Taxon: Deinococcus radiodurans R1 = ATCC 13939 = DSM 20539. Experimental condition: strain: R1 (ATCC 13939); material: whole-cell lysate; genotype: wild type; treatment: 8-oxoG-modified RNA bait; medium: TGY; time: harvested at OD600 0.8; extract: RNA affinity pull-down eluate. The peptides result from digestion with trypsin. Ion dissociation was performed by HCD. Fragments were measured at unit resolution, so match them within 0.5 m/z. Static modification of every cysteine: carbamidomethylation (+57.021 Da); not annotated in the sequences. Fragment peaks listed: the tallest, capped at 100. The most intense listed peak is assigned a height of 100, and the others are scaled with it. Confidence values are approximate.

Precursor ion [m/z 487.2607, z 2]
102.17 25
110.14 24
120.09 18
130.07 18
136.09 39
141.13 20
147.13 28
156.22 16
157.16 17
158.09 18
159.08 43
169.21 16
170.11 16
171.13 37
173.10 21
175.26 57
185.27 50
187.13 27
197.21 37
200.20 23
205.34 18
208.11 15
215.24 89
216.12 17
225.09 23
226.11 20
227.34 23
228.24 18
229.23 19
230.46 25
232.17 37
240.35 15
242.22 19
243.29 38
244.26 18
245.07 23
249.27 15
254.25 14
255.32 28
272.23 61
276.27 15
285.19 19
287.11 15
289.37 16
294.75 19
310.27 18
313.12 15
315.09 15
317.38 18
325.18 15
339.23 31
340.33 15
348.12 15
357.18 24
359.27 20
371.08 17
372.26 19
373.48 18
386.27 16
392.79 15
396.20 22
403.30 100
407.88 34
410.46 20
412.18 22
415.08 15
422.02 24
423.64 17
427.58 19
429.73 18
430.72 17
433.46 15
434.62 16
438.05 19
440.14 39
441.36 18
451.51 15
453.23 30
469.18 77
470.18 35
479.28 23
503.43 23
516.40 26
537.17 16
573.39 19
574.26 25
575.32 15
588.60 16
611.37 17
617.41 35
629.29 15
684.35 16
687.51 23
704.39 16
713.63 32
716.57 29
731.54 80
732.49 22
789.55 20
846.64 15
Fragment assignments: 102.17 [a1], 157.16 [y1-H2O], 175.26 [y1], 215.24 [a2], 243.29 [b2], 254.25 [y2-H2O], 272.23 [y2], 339.23 [b3-H2O], 357.18 [b3], 386.27 [y3-NH3], 403.30 [y3], 516.40 [y4], 617.41 [y5], 731.54 [y6], 732.49 [y6 13C]
Best match: ELNTIMPR
Confidence: 99%
Modifications: none
Calculated monoisotopic mass: 972.5063 Da
Mass error: +0.6 ppm
Matched intensity: 25%
Bonds covered: 6 of 7
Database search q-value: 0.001